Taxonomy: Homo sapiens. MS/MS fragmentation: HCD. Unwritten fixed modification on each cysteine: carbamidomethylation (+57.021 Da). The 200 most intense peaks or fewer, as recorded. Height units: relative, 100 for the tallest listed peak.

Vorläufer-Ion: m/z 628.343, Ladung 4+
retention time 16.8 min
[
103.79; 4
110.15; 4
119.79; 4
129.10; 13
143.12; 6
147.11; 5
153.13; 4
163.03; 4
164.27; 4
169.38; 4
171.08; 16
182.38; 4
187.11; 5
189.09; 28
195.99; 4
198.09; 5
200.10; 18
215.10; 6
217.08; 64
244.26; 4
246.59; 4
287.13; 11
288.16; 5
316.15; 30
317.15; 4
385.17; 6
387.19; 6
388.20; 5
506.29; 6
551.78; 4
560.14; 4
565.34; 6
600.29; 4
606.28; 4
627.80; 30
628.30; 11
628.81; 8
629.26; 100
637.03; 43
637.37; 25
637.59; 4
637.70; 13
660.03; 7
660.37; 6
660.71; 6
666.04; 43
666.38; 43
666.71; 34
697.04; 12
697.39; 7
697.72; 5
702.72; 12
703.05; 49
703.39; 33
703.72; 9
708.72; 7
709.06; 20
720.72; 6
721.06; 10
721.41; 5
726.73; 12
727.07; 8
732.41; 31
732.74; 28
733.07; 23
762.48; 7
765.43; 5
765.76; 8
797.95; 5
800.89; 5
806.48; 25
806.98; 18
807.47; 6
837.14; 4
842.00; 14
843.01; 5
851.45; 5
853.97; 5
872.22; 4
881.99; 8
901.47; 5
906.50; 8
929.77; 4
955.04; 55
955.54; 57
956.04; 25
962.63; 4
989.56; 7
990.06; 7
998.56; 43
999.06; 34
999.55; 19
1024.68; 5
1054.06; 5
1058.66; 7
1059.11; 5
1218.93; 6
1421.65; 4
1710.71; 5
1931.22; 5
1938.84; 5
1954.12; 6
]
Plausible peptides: {"TDVAQSPEAPKQEAPAKKKSGSKK": 0.99}
Mods: none; Elemental formula: C107H184N32O37; From protein: Ribosome-binding protein 1 (RRBP1, Q9P2E9); Neutral mass: 2509.343 Da
Annotation: 129.10 -> y1-H2O; 147.11 -> y1; 187.11 -> int(DV-CO); 189.09 -> a2; 200.10 -> int(AQ); 215.10 -> int(DV); 217.08 -> b2; 287.13 -> int(AQS); 288.16 -> a3; 316.15 -> b3; 317.15 -> b3 iso1; 385.17 -> int(SPEA); 387.19 -> b4; 506.29 -> y5; 637.03 -> y18(3+); 637.37 -> y18(3+) iso1; 637.70 -> y18(3+) iso2; 666.04 -> y19(3+); 666.38 -> y19(3+) iso1; 666.71 -> y19(3+) iso2; 708.72 -> y20(3+); 732.41 -> y21(3+); 732.74 -> y21(3+) iso1; 733.07 -> y21(3+) iso2; 762.48 -> y7; 765.43 -> y22(3+); 765.76 -> y22(3+) iso1; 806.48 -> y15(2+); 806.98 -> y15(2+) iso1; 842.00 -> y16(2+); 906.50 -> y17(2+); 955.04 -> y18(2+); 955.54 -> y18(2+) iso1; 956.04 -> y18(2+) iso2; 989.56 -> y19-H2O(2+); 990.06 -> y19-H2O(2+) iso1; 998.56 -> y19(2+); 999.06 -> y19(2+) iso1; 999.55 -> y19(2+) iso2; 1054.06 -> y20-NH3(2+); 1058.66 -> y10